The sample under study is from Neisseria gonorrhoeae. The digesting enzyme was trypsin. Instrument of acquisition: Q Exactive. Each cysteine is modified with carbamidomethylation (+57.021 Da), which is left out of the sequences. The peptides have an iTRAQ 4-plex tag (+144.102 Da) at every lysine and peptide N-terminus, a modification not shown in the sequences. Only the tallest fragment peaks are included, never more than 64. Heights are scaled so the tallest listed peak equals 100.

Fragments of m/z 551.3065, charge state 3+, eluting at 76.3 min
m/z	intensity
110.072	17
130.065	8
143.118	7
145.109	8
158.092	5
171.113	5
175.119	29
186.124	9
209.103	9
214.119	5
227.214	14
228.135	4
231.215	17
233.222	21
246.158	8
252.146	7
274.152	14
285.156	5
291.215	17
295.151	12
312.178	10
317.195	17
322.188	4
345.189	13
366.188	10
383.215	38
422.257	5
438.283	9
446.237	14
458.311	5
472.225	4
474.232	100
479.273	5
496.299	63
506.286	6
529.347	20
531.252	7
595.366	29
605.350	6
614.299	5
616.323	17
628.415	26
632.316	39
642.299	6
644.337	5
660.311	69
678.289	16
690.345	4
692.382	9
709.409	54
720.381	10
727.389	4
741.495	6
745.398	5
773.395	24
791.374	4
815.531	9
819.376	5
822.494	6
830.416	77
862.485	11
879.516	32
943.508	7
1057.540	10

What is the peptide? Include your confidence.
- EAEWLGLNVIAHR [very strong, 99%]

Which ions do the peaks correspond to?
ion	m/z
y1	175.119
y2	312.178
y3	383.215
y4	496.299
y5	595.366
y6	709.409
y7	822.494
y8	879.516
b1	274.152
b2	345.189
b3	474.232
b4	660.311
b5	773.395
b6	830.416
b7	943.508
b8	1057.540
y1-NH3	158.092
y2-NH3	295.151
y3-NH3	366.188
y4-NH3	479.273
y6-NH3	692.382
y8-NH3	862.485
b4-H2O	642.299
a1	246.158
a2	317.195
a3	446.237
a4	632.316
a5	745.398
int(LG-CO)	143.118
int(LG)	171.113
int(NV-CO)	186.124
int(AH)	209.103
int(NV)	214.119
int(LN)	228.135
int(GLN)	285.156
int(IAH)	322.188
imm H	110.072
cleaved tag	145.109
Likely interfering peptide: ITVAVIAAAE, charge 2, m/z 551.34; its peaks: b3 458.311, b4 529.347, b5 628.415, b6 741.495